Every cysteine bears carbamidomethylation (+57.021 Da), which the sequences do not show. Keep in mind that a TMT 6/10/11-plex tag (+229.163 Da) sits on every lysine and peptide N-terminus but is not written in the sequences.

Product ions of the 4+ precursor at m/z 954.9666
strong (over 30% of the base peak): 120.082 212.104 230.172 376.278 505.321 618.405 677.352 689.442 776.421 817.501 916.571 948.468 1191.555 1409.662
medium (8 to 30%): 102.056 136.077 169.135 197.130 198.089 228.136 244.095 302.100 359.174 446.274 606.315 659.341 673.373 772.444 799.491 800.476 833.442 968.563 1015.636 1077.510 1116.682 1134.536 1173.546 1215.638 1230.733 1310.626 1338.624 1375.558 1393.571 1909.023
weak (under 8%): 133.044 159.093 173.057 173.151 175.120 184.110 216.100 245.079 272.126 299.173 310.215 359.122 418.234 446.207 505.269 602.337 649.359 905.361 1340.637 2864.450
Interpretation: GMSTAVGDEGGFAPNFSSNEECLNTVVQAIEK [very strong]
Modified residues: only the fixed ones | Elemental formula: C157[13C]8H260N40[15N]2O57S2 | Calculated mass: 3815.8388 Da | Matched intensity: 85% | Observed mass: 3815.837 Da
Peaks accounted for:
102.056 → Imm-E
120.082 → Imm-F
133.044 → Imm-C(cam)
173.057 → int GD
184.110 → int PN-CO
198.089 → int NT-H2O
212.104 → int PN
216.100 → int NT
228.136 → int LN
230.172 → tag ion
244.095 → int NE
245.079 → int DE
272.126 → int VGD
299.173 → int VQA
302.100 → int GDE
359.122 → int GDEG
359.174 → int PNF
376.278 → y1
418.234 → b2
446.207 → int PNFS
505.269 → b3
505.321 → y2
606.315 → b4
618.405 → y3
649.359 → a5
659.341 → b5-H2O
677.352 → b5
689.442 → y4
776.421 → b6
799.491 → y5-H2O
800.476 → y5-NH3
817.501 → y5
833.442 → b7
916.571 → y6
948.468 → b8
1015.636 → y7
1077.510 → b9
1116.682 → y8
1134.536 → b10
1173.546 → b11-H2O
1191.555 → b11
1230.733 → y9
1310.626 → a12
1338.624 → b12
1409.662 → b13

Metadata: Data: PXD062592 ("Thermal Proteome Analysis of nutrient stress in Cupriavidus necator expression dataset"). Source species: Cupriavidus necator H16. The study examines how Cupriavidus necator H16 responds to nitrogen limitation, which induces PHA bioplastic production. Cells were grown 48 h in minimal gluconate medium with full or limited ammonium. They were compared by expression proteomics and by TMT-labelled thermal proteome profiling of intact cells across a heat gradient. Experimental condition: strain: H16; material: cells. The digesting enzyme was trypsin. Acquired on Q Exactive. These are deconvoluted peaks, so an ion of higher charge, the precursor included, can appear at its 1+ m/z.